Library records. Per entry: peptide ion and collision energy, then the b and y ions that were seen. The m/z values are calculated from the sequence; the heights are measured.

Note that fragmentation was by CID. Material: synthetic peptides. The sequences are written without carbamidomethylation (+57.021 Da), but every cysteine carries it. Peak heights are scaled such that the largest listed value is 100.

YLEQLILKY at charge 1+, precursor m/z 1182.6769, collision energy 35
406.197 10 b(3)
423.260 4 y(3)
534.256 14 b(4)
536.344 9 y(4)
647.340 55 b(5)
649.428 7 y(5)
760.424 100 b(6)
777.487 8 y(6)
873.508 64 b(7)
906.529 7 y(7)
1001.603 10 b(8)
1019.614 10 y(8)

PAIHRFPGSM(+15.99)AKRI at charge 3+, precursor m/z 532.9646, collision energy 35
169.097 3 b(2)
210.124 1 b(4)^2
244.171 1 y(4)^2
282.181 1 b(3)
288.174 1 b(5)^2
288.203 1 y(2)
361.205 2 y(6)^2
361.708 2 b(6)^2
410.235 2 b(7)^2
416.298 1 y(3)
419.240 2 b(4)
438.242 4 y(8)^2
482.262 1 b(9)^2
487.335 3 y(4)
511.776 100 y(9)^2
555.779 1 b(10)^2
575.341 1 b(5)
589.827 8 y(10)^2
591.298 1 b(11)^2
634.370 1 y(5)
655.345 1 b(12)^2
658.356 23 y(11)^2
714.898 23 y(12)^2
721.403 1 y(6)
722.410 2 b(6)
733.396 1 b(13)^2
750.417 8 y(13)^2
778.424 1 y(7)
819.462 1 b(7)
875.477 1 y(8)
876.484 1 b(8)
1022.545 1 y(9)
1181.588 1 b(11)

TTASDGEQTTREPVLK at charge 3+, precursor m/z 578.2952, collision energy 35
203.103 27 b(2)
260.197 1 y(2)
274.140 2 b(3)
359.265 1 y(3)
361.172 3 b(4)
371.235 1 y(6)^2
421.758 1 y(7)^2
456.318 4 y(4)
472.282 2 y(8)^2
476.199 6 b(5)
533.220 2 b(6)
536.311 8 y(9)^2
585.361 1 y(5)
600.833 2 y(10)^2
629.344 28 y(11)^2
639.284 1 b(12)^2
662.263 1 b(7)
686.857 28 y(12)^2
687.810 22 b(13)^2
730.373 100 y(13)^2
741.462 1 y(6)
790.321 1 b(8)
793.886 2 b(15)^2
816.415 29 y(15)^2
842.509 1 y(7)
891.369 1 b(9)
943.557 1 y(8)
992.417 1 b(10)
1071.616 1 y(9)
1200.658 1 y(10)
1257.680 1 y(11)
1277.560 1 b(12)

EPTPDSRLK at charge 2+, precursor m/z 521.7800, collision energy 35
147.113 1 y(1)
227.103 3 b(2)
252.169 1 y(4)^2
260.197 4 y(2)
309.682 1 y(5)^2
328.150 4 b(3)
358.208 34 y(6)^2
392.185 1 b(7)^2
408.732 29 y(7)^2
416.298 3 y(3)
425.203 1 b(4)
448.727 12 b(8)^2
457.259 100 y(8)^2
503.330 75 y(4)
540.230 5 b(5)
618.357 4 y(5)
627.262 1 b(6)
715.410 42 y(6)
783.363 1 b(7)
816.457 7 y(7)
896.447 8 b(8)
913.510 1 y(8)

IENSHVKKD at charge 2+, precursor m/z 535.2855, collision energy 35
243.134 18 b(2)
245.155 6 y(4)^2
262.140 24 y(2)
291.138 1 b(5)^2
313.685 4 y(5)^2
357.177 6 b(3)
357.201 6 y(6)^2
390.235 21 y(3)
414.222 54 y(7)^2
444.209 3 b(4)
468.767 100 b(8)^2
478.743 29 y(8)^2
489.303 18 y(4)
581.268 15 b(5)
626.362 12 y(5)
680.336 50 b(6)
713.394 12 y(6)
808.431 36 b(7)
827.437 40 y(7)
936.526 1 b(8)
956.480 3 y(8)

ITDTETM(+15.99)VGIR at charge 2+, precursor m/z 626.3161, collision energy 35
175.119 1 y(1)
215.139 18 b(2)
288.203 11 y(2)
330.166 9 b(3)
345.224 50 y(3)
411.213 2 y(7)^2
431.214 17 b(4)
444.293 38 y(4)
461.737 1 y(8)^2
519.250 19 y(9)^2
560.256 41 b(5)
569.774 27 y(10)^2
591.328 23 y(5)
661.304 4 b(6)
692.376 82 y(6)
808.339 20 b(7)
821.419 36 y(7)
907.408 25 b(8)
922.466 32 y(8)
964.429 12 b(9)
1037.493 100 y(9)
1077.513 21 b(10)
1138.541 13 y(10)

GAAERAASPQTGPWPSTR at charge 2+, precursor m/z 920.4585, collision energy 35
276.167 4 y(2)
329.146 8 b(4)
363.199 3 y(3)
406.206 1 b(9)^2
460.251 51 y(4)
470.236 3 b(10)^2
485.247 38 b(5)
515.259 4 y(9)^2
549.270 8 b(12)^2
556.284 13 b(6)
607.302 2 y(11)^2
627.321 31 b(7)
646.331 15 y(5)
678.339 7 y(13)^2
690.836 3 b(14)^2
714.353 52 b(8)
739.363 8 b(15)^2
743.383 27 y(6)
800.405 70 y(7)
811.406 8 b(9)
820.911 5 y(15)^2
833.403 9 b(17)^2
856.429 32 y(16)^2
901.453 41 y(8)
939.464 17 b(10)
1029.511 7 y(9)
1040.512 26 b(11)
1097.533 25 b(12)
1126.564 100 y(10)
1194.586 6 b(13)
1213.596 42 y(11)
1284.633 38 y(12)
1355.670 44 y(13)
1380.666 36 b(14)
1477.718 1 b(15)
1564.750 3 b(16)
1640.814 3 y(15)
1665.798 6 b(17)

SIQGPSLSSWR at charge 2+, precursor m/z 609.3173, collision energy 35
175.119 1 y(1)
201.123 5 b(2)
329.182 10 b(3)
361.198 3 y(2)
368.193 2 y(6)^2
386.203 8 b(4)
416.719 1 y(7)^2
445.230 1 y(8)^2
448.230 12 y(3)
483.256 1 b(5)
509.259 100 y(9)^2
535.262 20 y(4)
565.801 1 y(10)^2
570.288 1 b(6)
648.346 3 y(5)
683.372 5 b(7)
735.378 1 y(6)
770.404 3 b(8)
832.431 25 y(7)
857.436 1 b(9)
889.453 51 y(8)
1017.511 13 y(9)
1043.516 1 b(10)

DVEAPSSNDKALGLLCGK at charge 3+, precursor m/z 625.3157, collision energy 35
204.134 1 y(2)
215.103 9 b(2)
239.128 1 y(4)^2
295.670 1 y(5)^2
324.181 1 y(6)^2
344.145 8 b(3)
364.165 2 y(3)
380.723 2 y(7)^2
415.182 12 b(4)
416.241 3 y(8)^2
477.249 3 y(4)
480.289 1 y(9)^2
512.235 1 b(5)
522.236 1 b(10)^2
537.802 1 y(10)^2
557.754 2 b(11)^2
590.333 2 y(5)
594.824 1 y(11)^2
599.267 1 b(6)
614.296 10 b(12)^2
638.340 1 y(12)^2
642.807 1 b(13)^2
647.354 11 y(6)
681.856 2 y(13)^2
686.299 1 b(7)
699.349 4 b(14)^2
730.382 84 y(14)^2
755.891 2 b(15)^2
760.439 1 y(7)
765.901 39 y(15)^2
830.422 100 y(16)^2
831.476 37 y(8)
835.906 1 b(16)^2
864.417 1 b(17)^2
879.956 1 y(17)^2
915.369 1 b(9)
959.571 1 y(9)
1043.464 1 b(10)
1114.501 1 b(11)
1227.585 1 b(12)
1284.607 1 b(13)